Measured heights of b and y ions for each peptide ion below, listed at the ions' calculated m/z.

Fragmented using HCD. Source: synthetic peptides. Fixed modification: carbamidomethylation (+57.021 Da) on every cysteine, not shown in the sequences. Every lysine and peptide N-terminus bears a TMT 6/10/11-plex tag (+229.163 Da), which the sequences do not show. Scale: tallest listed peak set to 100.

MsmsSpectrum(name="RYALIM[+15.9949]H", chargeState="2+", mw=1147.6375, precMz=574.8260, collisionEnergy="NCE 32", data=[
    (156.0768, 100, "y1"),
    (497.2913, 45, "b6²⁺"),
    (846.5399, 29, "b5"),
    (423.7736, 24, "b5²⁺"),
    (993.5753, 24, "b6"),
    (733.4558, 18, "b4"),
    (303.1122, 17, "y2"),
    (386.2713, 6, "b1"),
    (620.3718, 5, "b3"),
    (367.2315, 3, "b4²⁺"),
    (416.1962, 2, "y3")
])

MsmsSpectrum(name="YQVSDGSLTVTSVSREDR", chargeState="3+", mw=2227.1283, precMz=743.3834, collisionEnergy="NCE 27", data=[
    (175.1190, 100, "y1"),
    (703.8654, 99, "y13²⁺"),
    (290.1459, 82, "y2"),
    (1027.5156, 70, "b17²⁺"),
    (970.0021, 55, "b16²⁺"),
    (822.4195, 32, "b5"),
    (393.2336, 18, "b1"),
    (918.4583, 15, "y17²⁺"),
    (804.8948, 12, "y15²⁺"),
    (521.2921, 11, "b2"),
    (620.3605, 9, "b3"),
    (631.8386, 9, "y11²⁺"),
    (966.4730, 9, "b7"),
    (854.4290, 8, "y16²⁺"),
    (575.2896, 7, "y4"),
    (707.3926, 7, "b4"),
    (475.2385, 5, "y8²⁺"),
    (905.4808, 5, "b15²⁺"),
    (424.7147, 4, "y7²⁺"),
    (761.3900, 4, "y6"),
    (949.4697, 4, "y8"),
    (1079.5570, 4, "b8"),
    (419.1885, 3, "y3"),
    (524.7727, 3, "y9²⁺"),
    (848.4221, 3, "y7"),
    (1180.6047, 3, "b9"),
    (331.6645, 1, "y5²⁺")
])

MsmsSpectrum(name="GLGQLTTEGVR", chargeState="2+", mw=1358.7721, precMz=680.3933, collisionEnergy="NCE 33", data=[
    (331.2088, 100, "y3"),
    (175.1190, 77, "y1"),
    (287.1917, 33, "b1"),
    (585.3558, 29, "b4"),
    (400.2757, 27, "b2"),
    (1029.5778, 21, "b8"),
    (698.4398, 19, "b5"),
    (960.5109, 16, "y9"),
    (1086.5992, 16, "b9"),
    (799.4875, 13, "b6"),
    (457.2972, 12, "b3"),
    (662.3468, 10, "y6"),
    (1185.6677, 10, "b10"),
    (900.5352, 7, "b7"),
    (1073.5950, 7, "y10"),
    (460.2514, 6, "y4"),
    (561.2991, 6, "y5"),
    (775.4308, 6, "y7"),
    (274.1874, 3, "y2"),
    (903.4894, 3, "y8")
])

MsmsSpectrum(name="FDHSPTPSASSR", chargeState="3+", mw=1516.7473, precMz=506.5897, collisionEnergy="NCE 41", data=[
    (492.2656, 100, "b2"),
    (604.3049, 62, "y6"),
    (315.1659, 34, "b3²⁺"),
    (507.2521, 29, "y5"),
    (175.1190, 26, "y1"),
    (802.4053, 19, "y8"),
    (629.3245, 17, "b3"),
    (716.3565, 12, "b4"),
    (705.3526, 11, "y7"),
    (302.6561, 10, "y6²⁺"),
    (358.6819, 10, "b4²⁺"),
    (420.2201, 10, "y4"),
    (377.2386, 8, "b1"),
    (506.2585, 6, "b7²⁺"),
    (349.1830, 5, "y3"),
    (407.2083, 5, "b5²⁺"),
    (262.1510, 4, "y2")
])

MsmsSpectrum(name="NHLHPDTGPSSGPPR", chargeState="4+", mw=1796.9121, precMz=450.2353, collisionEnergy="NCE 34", data=[
    (551.2856, 100, "b8²⁺"),
    (426.2459, 43, "y4"),
    (513.2780, 41, "y5"),
    (369.2245, 36, "y3"),
    (731.4150, 36, "b4"),
    (594.3561, 28, "b3"),
    (600.3100, 28, "y6"),
    (366.2112, 26, "b4²⁺"),
    (272.1717, 22, "y2"),
    (472.2510, 17, "b6²⁺"),
    (481.2720, 17, "b2"),
    (175.1190, 14, "y1"),
    (185.1159, 13, "y3²⁺"),
    (522.7748, 8, "b7²⁺"),
    (213.6266, 5, "y4²⁺"),
    (315.1698, 4, "b6³⁺"),
    (344.2131, 4, "b1"),
    (643.3279, 4, "b10²⁺"),
    (697.3628, 4, "y7"),
    (257.1426, 3, "y5²⁺"),
    (349.1850, 3, "y7²⁺"),
    (367.8595, 3, "b8³⁺"),
    (348.8523, 2, "b7³⁺"),
    (414.7375, 2, "b5²⁺"),
    (599.8120, 2, "b9²⁺"),
    (241.1397, 1, "b2²⁺"),
    (297.6817, 1, "b3²⁺"),
    (429.2211, 1, "b10³⁺")
])

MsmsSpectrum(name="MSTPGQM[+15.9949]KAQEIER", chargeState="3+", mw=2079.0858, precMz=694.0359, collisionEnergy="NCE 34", data=[
    (175.1190, 100, "y1"),
    (549.2904, 49, "b3"),
    (689.3715, 49, "y9²⁺"),
    (361.2107, 30, "b1"),
    (417.2456, 30, "y3"),
    (448.2427, 21, "b2"),
    (551.8245, 19, "y7²⁺"),
    (668.3619, 19, "b8²⁺"),
    (766.4086, 19, "y11²⁺"),
    (832.4310, 19, "b11²⁺"),
    (953.4944, 19, "b13²⁺"),
    (745.3839, 13, "y6"),
    (860.4485, 13, "y13²⁺"),
    (674.3468, 11, "y5"),
    (703.3646, 11, "b5"),
    (703.8804, 11, "b9²⁺"),
    (767.9097, 9, "b10²⁺"),
    (831.4232, 9, "b6"),
    (304.1616, 8, "y2"),
    (816.9325, 8, "y12²⁺"),
    (888.9731, 8, "b12²⁺"),
    (546.2882, 6, "y4"),
    (625.3422, 4, "y8²⁺"),
    (1102.6418, 2, "y7")
])

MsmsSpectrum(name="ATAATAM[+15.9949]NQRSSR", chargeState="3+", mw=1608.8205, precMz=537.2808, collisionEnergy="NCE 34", data=[
    (544.3292, 100, "b4"),
    (175.1190, 86, "y1"),
    (645.3769, 66, "b5"),
    (473.2921, 57, "b3"),
    (301.2073, 41, "b1"),
    (349.1830, 39, "y3"),
    (716.4140, 39, "b6"),
    (718.3617, 27, "b12²⁺"),
    (402.2550, 26, "b2"),
    (262.1510, 18, "y2"),
    (374.1964, 18, "y6²⁺"),
    (317.1750, 16, "y5²⁺"),
    (655.3175, 14, "y12²⁺"),
    (505.2841, 13, "y4"),
    (674.8456, 7, "b11²⁺"),
    (631.3297, 6, "b10²⁺")
])

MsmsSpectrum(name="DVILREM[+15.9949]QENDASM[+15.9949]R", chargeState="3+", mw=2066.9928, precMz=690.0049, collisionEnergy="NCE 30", data=[
    (794.8956, 100, "b11²⁺"),
    (480.2235, 53, "y4"),
    (175.1190, 38, "y1"),
    (557.3496, 33, "b3"),
    (830.4141, 29, "b12²⁺"),
    (345.1971, 27, "b1"),
    (680.3606, 20, "b9²⁺"),
    (413.7710, 17, "b5²⁺"),
    (873.9301, 17, "b13²⁺"),
    (444.2656, 16, "b2"),
    (670.4337, 16, "b4"),
    (478.2923, 12, "b6²⁺"),
    (709.2933, 11, "y6"),
    (862.4088, 9, "y14²⁺"),
    (737.3821, 6, "b10²⁺"),
    (551.8101, 5, "b7²⁺"),
    (615.8394, 5, "b8²⁺"),
    (947.4478, 5, "b14²⁺"),
    (409.1864, 4, "y3"),
    (838.3359, 4, "y7"),
    (322.1544, 3, "y2")
])